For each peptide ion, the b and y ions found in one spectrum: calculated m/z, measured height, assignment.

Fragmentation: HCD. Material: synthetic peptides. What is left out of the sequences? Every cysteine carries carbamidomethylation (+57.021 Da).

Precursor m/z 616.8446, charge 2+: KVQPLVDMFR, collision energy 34
175.1190 20 y1
228.1707 10 b2
322.1874 6 y2
334.1653 1 y5++
356.2292 23 b3
390.7073 1 y6++
439.2336 7 y7++
453.2278 29 y3
503.2629 2 y8++
552.7972 1 y9++
566.3661 1 b5
568.2548 20 y4
665.4344 1 b6
667.3232 11 y5
780.4073 9 y6
877.4600 100 y7
911.5019 1 b8
1005.5186 23 y8
1104.5870 15 y9

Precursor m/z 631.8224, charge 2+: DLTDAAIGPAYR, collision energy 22
175.1190 2 y1
229.1183 15 b2
330.1660 9 b3
338.1823 2 y2
338.6925 1 y6++
409.2194 1 y3
409.7296 1 y8++
445.1929 6 b4
506.2722 26 y4
516.2300 15 b5
517.7669 8 y10++
563.2936 100 y5
574.3090 1 y11++
587.2672 40 b6
676.3777 46 y6
700.3512 23 b7
747.4148 30 y7
757.3727 8 b8
818.4519 11 y8
925.4625 1 b10
933.4789 15 y9
1034.5265 11 y10
1088.5259 1 b11

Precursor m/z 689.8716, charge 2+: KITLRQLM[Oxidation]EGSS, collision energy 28
106.0499 8 y1
193.0819 15 y2
242.1863 14 b2
500.8022 14 b8++
526.1813 11 y5
565.3235 41 b9++
593.8343 31 b10++
637.3503 100 b11++
740.4777 11 b6
853.5618 29 b7
923.4251 17 y8
1000.5972 10 b8
1036.5092 9 y9
1137.5569 72 y10
1250.6409 19 y11

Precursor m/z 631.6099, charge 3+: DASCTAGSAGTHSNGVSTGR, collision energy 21
187.0713 18 b2
274.1034 33 b3
420.2201 7 y4
434.1340 18 b4
535.1817 14 b5
536.7601 11 y11++
572.2787 11 y12++
606.2188 18 b6
615.7947 14 y13++
644.3054 88 y14++
663.2403 6 b7
679.8240 80 y15++
730.3478 100 y16++
750.2723 6 b8
810.3632 53 y17++
831.3447 18 b18++
853.8792 34 y18++

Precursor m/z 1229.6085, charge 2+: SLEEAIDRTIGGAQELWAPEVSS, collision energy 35
193.0819 17 y2
201.1234 23 b2
292.1503 15 y3
330.1660 7 b3
421.1929 4 y4
459.2086 8 b4
518.2457 100 y5
530.2457 15 b5
589.2828 24 y6
593.3091 2 b11++
621.8199 3 b12++
643.3297 4 b6
657.3384 3 b13++
721.3677 2 b14++
758.3567 2 b7
785.8890 8 b15++
914.4578 18 b8
935.4707 7 b17++
970.9893 8 b18++
1015.5055 11 b9
1017.4888 2 y9
1128.5895 18 b10
1185.6110 11 b11
1242.6324 11 b12
1313.6696 14 b13
1441.7281 8 b14
1570.7708 23 b15
1683.8549 10 b16
1869.9341 9 b17
1940.9712 7 b18

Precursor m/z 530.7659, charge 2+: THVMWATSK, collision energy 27
147.1128 6 y1
234.1448 9 y2
239.1139 94 b2
335.1925 10 y3
338.1823 36 b3
406.2296 7 y4
469.2228 6 b4
480.2420 49 y8++
592.3090 15 y5
655.3021 4 b5
723.3494 51 y6
726.3392 7 b6
822.4178 100 y7
827.3868 3 b7
914.4189 2 b8
959.4767 1 y8

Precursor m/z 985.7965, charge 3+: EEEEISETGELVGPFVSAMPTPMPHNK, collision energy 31
147.1128 5 y1
259.0925 99 b2
261.1557 14 y2
362.1840 7 y6++
388.1351 34 b3
398.2146 5 y3
495.2674 73 y4
517.1777 28 b4
630.2617 10 b5
723.3607 70 y6
805.8945 8 y15++
824.4083 8 y7
921.4611 100 y8
1052.5016 31 y9
1123.5387 22 y10
1133.4481 8 b10
1163.5640 4 y22++
1210.5707 47 y11
1246.5321 8 b11
1309.6392 15 y12
1553.7604 24 y14
1610.7817 49 y15
1709.8502 9 y16

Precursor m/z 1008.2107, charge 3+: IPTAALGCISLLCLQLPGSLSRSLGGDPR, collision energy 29
175.1190 3 y1
211.1441 4 b2
272.1717 100 y2
312.1918 2 b3
383.2289 4 b4
454.2660 15 b5
567.3501 8 b6
624.3715 2 b7
649.8442 3 y13++
701.3577 1 y7
706.3862 1 y14++
770.4155 1 y15++
784.4022 4 b8
826.9576 1 y16++
897.4863 3 b9
906.9729 3 y17++
963.5149 3 y18++
984.5182 2 b10
1020.0569 2 y19++
1063.5730 10 y20++
1097.6023 2 b11
1120.1150 4 y21++
1200.1304 4 y22++
1210.6864 1 b12
1228.6410 25 y23++
1285.1831 9 y24++
1320.7017 8 y25++
1356.2202 5 y26++
1376.2302 15 b27++
1406.7440 6 y27++
1455.2704 1 y28++
1611.8597 1 b15
1724.9437 1 b16

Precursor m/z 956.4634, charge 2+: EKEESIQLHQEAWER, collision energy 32
175.1190 23 y1
258.1448 10 b2
304.1616 10 y2
387.1874 17 b3
478.2227 2 y7++
490.2408 14 y3
516.2300 9 b4
561.2780 28 y4
598.7940 3 y9++
603.2620 6 b5
655.3360 3 y10++
676.3281 1 b11++
690.3206 28 y5
698.8521 13 y11++
716.3461 7 b6
763.3734 17 y12++
818.3792 51 y6
827.8947 27 y13++
844.4047 9 b7
891.9421 18 y14++
955.4380 100 y7
1068.5221 63 y8
1094.5476 14 b9
1196.5807 77 y9
1222.6062 8 b10
1309.6648 23 y10
1351.6488 7 b11
1396.6968 33 y11
1422.6859 4 b12
1525.7394 15 y12
1608.7653 2 b13
1654.7820 11 y13
1737.8079 4 b14

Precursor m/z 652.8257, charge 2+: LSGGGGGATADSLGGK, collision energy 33
147.1128 15 y1
201.1234 74 b2
204.1343 16 y2
258.1448 21 b3
261.1557 30 y3
374.2398 14 y4
461.2718 36 y5
524.2569 9 y13++
552.7676 8 y14++
576.2988 50 y6
647.3359 44 y7
748.3835 76 y8
819.4207 31 y9
876.4421 35 y10
933.4636 39 y11
990.4850 35 y12
1047.5065 30 y13
1104.5280 100 y14

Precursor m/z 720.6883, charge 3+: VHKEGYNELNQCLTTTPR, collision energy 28
175.1190 18 y1
237.1346 44 b2
272.1717 34 y2
373.2194 10 y3
474.2671 45 y4
479.2249 20 b8++
494.2722 13 b4
535.7669 20 b9++
575.3148 100 y5
592.7884 13 b10++
656.8177 30 b11++
688.3988 73 y6
736.8330 13 b12++
828.3999 9 b7
848.4294 98 y7
957.4424 18 b8
962.4651 13 y16++
976.4880 41 y8
1070.5265 14 b9
1090.5310 59 y9
1184.5695 20 b10
1203.6150 11 y10
1312.6281 8 b11